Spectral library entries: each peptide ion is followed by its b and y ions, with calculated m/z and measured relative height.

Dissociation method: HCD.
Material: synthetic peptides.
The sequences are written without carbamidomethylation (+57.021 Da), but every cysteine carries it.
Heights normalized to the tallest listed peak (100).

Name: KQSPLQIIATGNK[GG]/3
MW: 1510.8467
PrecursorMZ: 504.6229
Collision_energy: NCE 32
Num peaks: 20
257.161 4 b2
261.156 45 y1
267.138 2 y4++
277.668 7 b5++
341.698 28 b6++
344.193 9 b3
375.199 25 y2
398.240 9 b7++
432.220 35 y3
441.246 22 b4
533.268 44 y4
536.311 6 y9++
554.330 57 b5
604.305 59 y5
682.388 100 b6
717.389 24 y6
795.472 73 b7
830.473 8 y7
908.556 7 b8
979.594 3 b9

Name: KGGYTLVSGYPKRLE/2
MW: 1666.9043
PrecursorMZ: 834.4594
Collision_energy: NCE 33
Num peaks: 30
186.124 3 b2
243.145 4 b3
406.208 15 b4
417.246 6 y3
475.259 2 y8++
507.256 10 b5
524.793 1 y9++
545.341 3 y4
581.335 2 y10++
620.340 17 b6
631.859 3 y11++
642.393 36 y5
704.391 10 b13++
713.390 2 y12++
719.409 16 b7
741.901 7 y13++
760.933 5 b14++
770.412 12 y14++
805.457 10 y6
806.441 7 b8
862.478 34 y7
863.462 9 b9
949.510 100 y8
1026.526 9 b10
1048.579 62 y9
1161.663 33 y10
1262.710 31 y11
1425.774 4 y12
1482.795 4 y13
1539.817 18 y14

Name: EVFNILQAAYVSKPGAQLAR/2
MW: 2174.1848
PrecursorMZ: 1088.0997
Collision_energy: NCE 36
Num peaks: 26
175.119 20 y1
229.118 39 b2
246.156 4 y2
359.240 6 y3
376.187 19 b3
487.299 6 y4
490.230 39 b4
595.338 3 y11++
603.314 29 b5
615.357 7 y6
666.375 2 y13++
712.410 100 y7
716.398 5 b6
730.404 3 y14++
809.435 3 b15++
840.505 20 y8
915.493 3 b8
927.537 60 y9
1026.605 42 y10
1189.669 48 y11
1260.706 60 y12
1331.743 65 y13
1459.802 50 y14
1572.886 43 y15
1685.970 5 y16
1800.013 5 y17

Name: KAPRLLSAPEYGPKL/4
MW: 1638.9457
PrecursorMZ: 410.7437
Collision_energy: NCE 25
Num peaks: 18
132.102 3 y1
179.128 1 y3++
200.139 1 b2
207.639 4 y4++
260.197 3 y2
289.171 9 y5++
355.213 1 b10+++
357.250 14 y3
383.750 4 b7++
402.219 6 y7++
414.271 36 y4
419.269 100 b8++
467.795 18 b9++
532.317 50 b10++
577.334 27 y5
642.359 1 b12++
706.377 2 y6
837.531 3 b8

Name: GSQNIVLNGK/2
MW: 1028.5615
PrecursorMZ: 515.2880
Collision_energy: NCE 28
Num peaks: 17
145.061 9 b2
147.113 16 y1
204.134 16 y2
273.119 4 b3
318.177 35 y3
387.162 12 b4
431.261 53 y4
443.261 10 y8++
486.777 2 y9++
500.246 13 b5
530.330 100 y5
599.315 4 b6
643.414 34 y6
712.399 3 b7
757.457 62 y7
883.463 4 b9
885.515 8 y8

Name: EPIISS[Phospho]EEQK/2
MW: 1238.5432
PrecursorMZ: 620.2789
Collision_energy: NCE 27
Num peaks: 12
147.113 32 y1
227.103 20 b2
275.171 10 y2
404.214 9 y3
450.689 20 y7++
507.231 6 y8++
533.257 10 y4
555.758 16 y9++
700.255 30 y5
787.287 100 y6
900.371 70 y7
1013.455 23 y8

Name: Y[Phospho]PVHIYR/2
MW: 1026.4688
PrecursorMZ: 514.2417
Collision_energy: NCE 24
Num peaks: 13
175.119 32 y1
294.666 14 y4++
338.182 32 y2
341.090 22 b2
344.200 35 y5++
392.727 59 y6++
440.158 11 b3
451.266 37 y3
577.217 26 b4
588.325 100 y4
687.394 24 y5
690.301 15 b5
853.364 13 b6